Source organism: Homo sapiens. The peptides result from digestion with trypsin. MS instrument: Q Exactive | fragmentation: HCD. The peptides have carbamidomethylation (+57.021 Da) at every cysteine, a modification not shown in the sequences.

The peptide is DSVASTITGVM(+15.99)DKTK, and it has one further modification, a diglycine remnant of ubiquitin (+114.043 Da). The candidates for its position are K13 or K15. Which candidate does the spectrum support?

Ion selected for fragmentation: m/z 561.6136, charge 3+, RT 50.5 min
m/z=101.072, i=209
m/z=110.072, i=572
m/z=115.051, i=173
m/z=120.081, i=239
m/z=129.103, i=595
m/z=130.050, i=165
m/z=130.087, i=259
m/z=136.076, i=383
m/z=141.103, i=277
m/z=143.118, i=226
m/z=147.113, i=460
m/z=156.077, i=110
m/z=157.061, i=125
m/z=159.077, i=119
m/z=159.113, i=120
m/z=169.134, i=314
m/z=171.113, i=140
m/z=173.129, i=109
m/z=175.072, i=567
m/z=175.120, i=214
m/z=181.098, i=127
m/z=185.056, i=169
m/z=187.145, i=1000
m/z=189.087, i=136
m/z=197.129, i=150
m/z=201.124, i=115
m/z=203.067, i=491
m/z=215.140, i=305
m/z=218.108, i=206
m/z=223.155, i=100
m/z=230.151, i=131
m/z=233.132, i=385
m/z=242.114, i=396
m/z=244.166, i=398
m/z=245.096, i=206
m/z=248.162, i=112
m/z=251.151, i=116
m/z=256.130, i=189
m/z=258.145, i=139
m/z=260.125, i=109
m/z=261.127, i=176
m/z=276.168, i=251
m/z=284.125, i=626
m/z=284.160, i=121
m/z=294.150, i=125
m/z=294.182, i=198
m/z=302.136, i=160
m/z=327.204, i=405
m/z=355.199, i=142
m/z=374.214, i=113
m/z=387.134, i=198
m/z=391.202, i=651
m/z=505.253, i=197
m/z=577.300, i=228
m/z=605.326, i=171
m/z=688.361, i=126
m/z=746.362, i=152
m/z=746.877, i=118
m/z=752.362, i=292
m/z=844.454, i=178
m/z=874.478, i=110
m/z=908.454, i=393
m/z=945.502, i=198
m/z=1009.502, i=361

The site of modification is K13; the peptide is DSVASTITGVM(+15.99)DK(+114.04)TK. y1 at 147.113 and y2 at 248.162 can be matched with the modification on K13, but not with it on K15.

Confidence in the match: near certain, 99%
Peak labels:
m/z 284.125: b3-H2O
m/z 129.103: y1-H2O
m/z 175.072: a2
m/z 203.067: b2
m/z 147.113: y1
m/z 242.114: int(AST-H2O)
m/z 908.454: y7
m/z 1009.502: y8
m/z 752.362: y5
m/z 130.087: y1-NH3
m/z 945.502: y8-CH4SO
m/z 505.253: y8(2+)
m/z 844.454: y7-CH4SO
m/z 605.326: y4
m/z 185.056: b2-H2O
m/z 302.136: b3
m/z 258.145: int(SVA)
m/z 230.151: y2-H2O
m/z 688.361: y5-CH4SO
m/z 248.162: y2
m/z 260.125: int(AST)